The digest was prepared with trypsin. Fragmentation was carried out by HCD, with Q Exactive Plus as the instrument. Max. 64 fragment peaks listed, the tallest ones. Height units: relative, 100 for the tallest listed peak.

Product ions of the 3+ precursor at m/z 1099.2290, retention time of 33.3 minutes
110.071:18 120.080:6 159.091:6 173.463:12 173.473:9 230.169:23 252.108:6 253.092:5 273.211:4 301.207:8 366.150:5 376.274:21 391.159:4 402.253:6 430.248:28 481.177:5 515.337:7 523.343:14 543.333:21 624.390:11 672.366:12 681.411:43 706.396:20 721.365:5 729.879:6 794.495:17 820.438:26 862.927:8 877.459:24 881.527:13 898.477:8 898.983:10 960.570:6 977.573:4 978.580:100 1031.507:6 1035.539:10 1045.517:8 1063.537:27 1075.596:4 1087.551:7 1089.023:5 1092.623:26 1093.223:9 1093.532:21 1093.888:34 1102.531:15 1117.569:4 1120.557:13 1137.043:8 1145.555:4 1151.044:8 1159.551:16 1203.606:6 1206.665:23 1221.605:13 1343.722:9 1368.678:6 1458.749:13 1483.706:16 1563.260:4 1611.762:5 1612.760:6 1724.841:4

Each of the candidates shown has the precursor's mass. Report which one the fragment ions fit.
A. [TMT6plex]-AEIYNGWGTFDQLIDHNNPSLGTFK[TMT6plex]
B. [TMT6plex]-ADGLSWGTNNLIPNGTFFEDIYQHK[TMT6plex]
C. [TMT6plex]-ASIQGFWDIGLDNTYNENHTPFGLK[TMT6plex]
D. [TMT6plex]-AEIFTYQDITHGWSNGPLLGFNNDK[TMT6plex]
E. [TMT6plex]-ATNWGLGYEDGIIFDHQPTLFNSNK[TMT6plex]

A fits best.

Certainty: 99%
Fragment matches: Imm-H = 110.071 | Imm-F = 120.080 | Imm-W = 159.091 | whole tag = 230.169 | internal HN = 252.108 | internal DH = 253.092 | a1 = 273.211 | b1 = 301.207 | internal HNN = 366.150 | y1 = 376.274 | internal FDQ = 391.159 | a2 = 402.253 | b2 = 430.248 | internal DHNN = 481.177 | a3 = 515.337 | y2 = 523.343 | b3 = 543.333 | y3 = 624.390 | y10²⁺ = 672.366 | y4 = 681.411 | b4 = 706.396 | y11-NH3²⁺ = 721.365 | y11²⁺ = 729.879 | y5 = 794.495 | b5 = 820.438 | b6 = 877.459 | y6 = 881.527 | y14-NH3²⁺ = 898.477 | y14-NH3²⁺ M+1 = 898.983 | y7-H2O = 960.570 | y7 = 978.580 | a7 = 1035.539 | b16²⁺ = 1045.517 | b7 = 1063.537 | y8-NH3 = 1075.596 | y8 = 1092.623 | precursor-H2O³⁺ = 1093.223 | b17-H2O²⁺ = 1093.532 | b17²⁺ = 1102.531 | b8 = 1120.557 | b18-NH3²⁺ = 1151.044 | b18²⁺ = 1159.551 | b9-H2O = 1203.606 | y9 = 1206.665 | b9 = 1221.605 | y10 = 1343.722 | b10 = 1368.678 | y11 = 1458.749 | b11 = 1483.706 | b12 = 1611.762 | b12 M+1 = 1612.760 | b13 = 1724.841